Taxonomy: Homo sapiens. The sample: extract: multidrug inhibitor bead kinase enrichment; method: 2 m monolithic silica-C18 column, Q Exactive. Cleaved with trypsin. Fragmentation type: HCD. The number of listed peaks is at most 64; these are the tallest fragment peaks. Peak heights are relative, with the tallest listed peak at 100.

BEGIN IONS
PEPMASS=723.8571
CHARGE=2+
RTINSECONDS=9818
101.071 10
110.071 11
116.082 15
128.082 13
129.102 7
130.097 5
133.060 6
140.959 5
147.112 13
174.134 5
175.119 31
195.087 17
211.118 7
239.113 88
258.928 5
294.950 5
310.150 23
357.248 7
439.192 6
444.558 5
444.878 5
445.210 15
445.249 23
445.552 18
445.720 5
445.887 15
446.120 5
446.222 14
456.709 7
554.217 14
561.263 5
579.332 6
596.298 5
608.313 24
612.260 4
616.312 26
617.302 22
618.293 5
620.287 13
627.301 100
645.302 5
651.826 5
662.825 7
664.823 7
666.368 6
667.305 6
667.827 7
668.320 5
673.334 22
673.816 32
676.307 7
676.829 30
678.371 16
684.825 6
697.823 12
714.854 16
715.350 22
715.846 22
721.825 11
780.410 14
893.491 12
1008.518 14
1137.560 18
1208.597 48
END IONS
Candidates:
  THAEDLNSGPLHR (confidence 0.99)
Elemental formula: C60H95N21O21; Precursor error: -1.0 ppm; Cleavages seen: 9 of 12; Source protein: Tyrosine-protein kinase Fer (FER, P16591); Location: 87-99; Protein's organism: Homo sapiens; Order not shown by the fragments: G9-H12
Interpreted peaks: y1 175.119, y5 579.332, y6 666.368, y7 780.410, y8 893.491, y9 1008.518, y10 1137.560, y11 1208.597, y12^2 673.334, b2 239.113, b3 310.150, b4 439.192, b5 554.217, b6 667.305, y12-17^2 664.823, a2 211.118, precursor-18^2 714.854, imm(H) 110.071, precursor-18^2 13C 715.350, precursor-18^2 13C2 715.846